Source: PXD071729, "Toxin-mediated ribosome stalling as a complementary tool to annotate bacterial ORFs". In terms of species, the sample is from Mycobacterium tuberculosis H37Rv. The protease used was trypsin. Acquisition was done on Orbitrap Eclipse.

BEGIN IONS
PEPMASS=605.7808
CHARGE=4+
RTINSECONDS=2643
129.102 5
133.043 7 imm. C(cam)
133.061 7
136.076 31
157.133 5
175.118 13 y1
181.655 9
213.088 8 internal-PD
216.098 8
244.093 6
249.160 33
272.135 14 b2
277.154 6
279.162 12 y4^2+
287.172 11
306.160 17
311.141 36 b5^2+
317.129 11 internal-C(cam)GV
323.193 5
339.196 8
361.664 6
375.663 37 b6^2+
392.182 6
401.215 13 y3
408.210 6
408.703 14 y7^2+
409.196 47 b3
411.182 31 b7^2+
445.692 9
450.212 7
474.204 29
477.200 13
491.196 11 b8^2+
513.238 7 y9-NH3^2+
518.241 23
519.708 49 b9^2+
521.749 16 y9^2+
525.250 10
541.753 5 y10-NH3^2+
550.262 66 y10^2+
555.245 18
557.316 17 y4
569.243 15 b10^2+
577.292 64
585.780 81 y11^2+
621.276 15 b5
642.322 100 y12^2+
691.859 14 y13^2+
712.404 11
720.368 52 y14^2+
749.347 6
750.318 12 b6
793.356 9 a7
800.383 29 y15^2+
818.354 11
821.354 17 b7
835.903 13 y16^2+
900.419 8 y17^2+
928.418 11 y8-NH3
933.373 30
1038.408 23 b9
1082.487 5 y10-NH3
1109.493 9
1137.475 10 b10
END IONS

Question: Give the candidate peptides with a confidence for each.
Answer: RDHPDEAC(cam)GVLAGPEGSDRPER 0.99
Likely also present: YLDGQDPDMR (2+), giving b2 277.154, y2 306.160, b3 392.182, y4 518.241, y7 818.354, y8 933.373